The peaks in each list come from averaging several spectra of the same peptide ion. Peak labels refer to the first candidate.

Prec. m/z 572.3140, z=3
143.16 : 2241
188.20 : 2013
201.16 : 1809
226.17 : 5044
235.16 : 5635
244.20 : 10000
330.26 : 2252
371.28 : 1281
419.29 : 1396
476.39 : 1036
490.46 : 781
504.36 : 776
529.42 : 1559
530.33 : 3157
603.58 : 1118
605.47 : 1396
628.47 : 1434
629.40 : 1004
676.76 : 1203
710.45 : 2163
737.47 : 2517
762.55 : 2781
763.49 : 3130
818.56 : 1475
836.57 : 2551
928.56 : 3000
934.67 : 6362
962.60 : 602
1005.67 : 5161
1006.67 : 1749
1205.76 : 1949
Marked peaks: y2-H2O 226.17; b2 235.16; y2 244.20; y4-H2O 476.39; b9++ 490.46; y11++ 603.58; y5-NH3 605.47; y12++ 676.76; b6 710.45; b7-H2O 763.49; y7-NH3 818.56; y8 934.67; b9-NH3 962.60; y9 1005.67; y9 13C 1006.67; y11 1205.76
Possible identities:
* YAQFSLAVVNQIHPK (prob. 90%)
Modifications: none | Backbone bonds with an ion: 7 of 14 | Order not fixed by the main ion series: Y1-A2, S5-L6, N10-H13, P14-K15

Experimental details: Taxon: Zea mays. The fragments were produced by HCD. Expect fragment mass errors of up to 0.5 m/z.